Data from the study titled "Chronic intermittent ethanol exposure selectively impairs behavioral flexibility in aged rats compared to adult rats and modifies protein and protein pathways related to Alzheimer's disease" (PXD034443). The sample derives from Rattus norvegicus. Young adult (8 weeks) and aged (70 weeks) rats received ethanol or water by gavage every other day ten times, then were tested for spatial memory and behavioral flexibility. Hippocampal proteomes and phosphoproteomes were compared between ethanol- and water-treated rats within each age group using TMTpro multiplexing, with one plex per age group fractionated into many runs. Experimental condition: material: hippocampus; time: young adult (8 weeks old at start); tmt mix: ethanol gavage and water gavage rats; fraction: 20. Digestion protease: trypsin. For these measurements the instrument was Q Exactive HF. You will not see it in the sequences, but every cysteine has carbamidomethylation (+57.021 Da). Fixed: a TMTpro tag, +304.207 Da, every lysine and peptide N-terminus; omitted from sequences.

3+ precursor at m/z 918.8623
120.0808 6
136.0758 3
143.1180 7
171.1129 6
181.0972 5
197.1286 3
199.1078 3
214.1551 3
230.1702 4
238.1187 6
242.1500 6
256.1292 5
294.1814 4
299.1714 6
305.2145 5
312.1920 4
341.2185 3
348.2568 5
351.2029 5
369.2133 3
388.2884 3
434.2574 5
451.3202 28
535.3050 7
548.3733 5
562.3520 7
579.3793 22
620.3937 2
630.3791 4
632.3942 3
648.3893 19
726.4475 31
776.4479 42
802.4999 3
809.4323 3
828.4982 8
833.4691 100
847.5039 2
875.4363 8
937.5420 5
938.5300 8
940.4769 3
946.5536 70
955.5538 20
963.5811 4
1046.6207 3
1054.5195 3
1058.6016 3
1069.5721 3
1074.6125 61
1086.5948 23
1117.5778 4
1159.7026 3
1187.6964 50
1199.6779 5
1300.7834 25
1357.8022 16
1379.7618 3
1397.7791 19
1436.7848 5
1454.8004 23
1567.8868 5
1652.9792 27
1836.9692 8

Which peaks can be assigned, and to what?
451.3202 y1 +K
579.3793 y2 +Q
726.4475 y3 +F
955.5538 y5 +QT
1086.5948 y6 +M
1199.6779 y7 +L
1397.7791 y9 +PT
1454.8004 y10 +G
1567.8868 y11 +L
434.2574 b1 +E
535.3050 b2 +T
648.3893 b3 +L
776.4479 b4 +Q
833.4691 b5 +G
946.5536 b6 +I
1074.6125 b7 +Q
1187.6964 b8 +I
1300.7834 b9 +L
1357.8022 b10 +G
562.3520 y2-NH3
937.5420 y5-H2O
938.5300 y5-NH3
1069.5721 y6-NH3
1379.7618 y9-H2O
1436.7848 y10-H2O
630.3791 b3-H2O
620.3937 a3
1046.6207 a7
1159.7026 a8
143.1180 int. GI-CO
171.1129 int. GI
181.0972 int. PT-H2O
199.1078 int. PT
214.1551 int. LQ-CO
238.1187 int. GPT-H2O
242.1500 int. LQ
256.1292 int. GPT
294.1814 int. PTL-H2O
299.1714 int. LQG
312.1920 int. PTL
369.2133 int. LGPT
120.0808 imm(F)
305.2145 tag ion

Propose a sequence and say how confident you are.
ETLQGIQILGPTLMQTFQK
Conf.: 0.99